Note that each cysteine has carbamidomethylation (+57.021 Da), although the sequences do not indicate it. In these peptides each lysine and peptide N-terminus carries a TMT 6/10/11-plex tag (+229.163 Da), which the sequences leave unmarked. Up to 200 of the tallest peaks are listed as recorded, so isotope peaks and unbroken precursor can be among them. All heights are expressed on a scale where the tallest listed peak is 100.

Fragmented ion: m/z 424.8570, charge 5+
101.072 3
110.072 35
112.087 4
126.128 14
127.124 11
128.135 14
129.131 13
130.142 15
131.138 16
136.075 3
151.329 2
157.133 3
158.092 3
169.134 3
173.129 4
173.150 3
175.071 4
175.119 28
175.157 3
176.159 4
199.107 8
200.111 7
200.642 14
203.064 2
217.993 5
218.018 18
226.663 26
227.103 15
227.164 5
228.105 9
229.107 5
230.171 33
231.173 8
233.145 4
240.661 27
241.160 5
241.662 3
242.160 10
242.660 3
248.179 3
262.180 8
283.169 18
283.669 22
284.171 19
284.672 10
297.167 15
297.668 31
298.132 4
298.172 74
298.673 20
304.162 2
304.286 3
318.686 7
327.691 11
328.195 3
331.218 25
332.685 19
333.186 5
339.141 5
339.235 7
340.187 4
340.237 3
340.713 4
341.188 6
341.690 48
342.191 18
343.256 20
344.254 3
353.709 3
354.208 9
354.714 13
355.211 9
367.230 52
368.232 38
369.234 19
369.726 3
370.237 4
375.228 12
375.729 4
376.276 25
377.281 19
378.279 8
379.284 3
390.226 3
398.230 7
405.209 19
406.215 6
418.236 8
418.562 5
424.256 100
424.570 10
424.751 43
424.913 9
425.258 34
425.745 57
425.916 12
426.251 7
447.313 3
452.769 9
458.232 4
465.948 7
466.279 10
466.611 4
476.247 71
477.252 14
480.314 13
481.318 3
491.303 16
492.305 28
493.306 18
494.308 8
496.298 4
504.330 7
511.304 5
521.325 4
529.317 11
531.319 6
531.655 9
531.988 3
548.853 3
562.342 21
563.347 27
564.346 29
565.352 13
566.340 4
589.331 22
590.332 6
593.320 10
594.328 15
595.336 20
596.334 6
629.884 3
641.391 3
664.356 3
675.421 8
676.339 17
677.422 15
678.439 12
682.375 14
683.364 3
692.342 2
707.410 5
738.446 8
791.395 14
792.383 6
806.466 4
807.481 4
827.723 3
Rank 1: TPTPVHYKPHGAK
Confidence: 0.90
Could also be: none in contention
Elemental formula: C90[13C]12H161N22[15N]3O23
Share of listed intensity explained: 15%
Backbone bonds with an ion: 9 of 12
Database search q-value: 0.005
Species: Rattus norvegicus
Observed mass: 2119.249 Da
Identified fragments:
110.072	immonium H
126.128	tag reporter
127.124	tag reporter
128.135	tag reporter
129.131	tag reporter
130.142	tag reporter
131.138	tag reporter
136.075	immonium Y
230.171	cleaved tag
231.173	cleaved tag M+1
331.218	b1
369.726	y5++
376.276	y1
447.313	y2
465.948	y8+++
466.279	y8+++ M+1
466.611	y8+++ M+2
504.330	y3
511.304	b3-H2O
529.317	b3
531.319	y10+++
531.655	y10+++ M+1
531.988	y10+++ M+2
629.884	y7++
641.391	y4
738.446	y5

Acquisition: The sample was taken from Rattus norvegicus. Experimental condition: material: adenohypophysis; multiplexed conditions: negative control and GnRH (gonadorelin) treated. Proteins were subjected to digestion with trypsin. How were the spectra acquired? On Q Exactive HF, using HCD.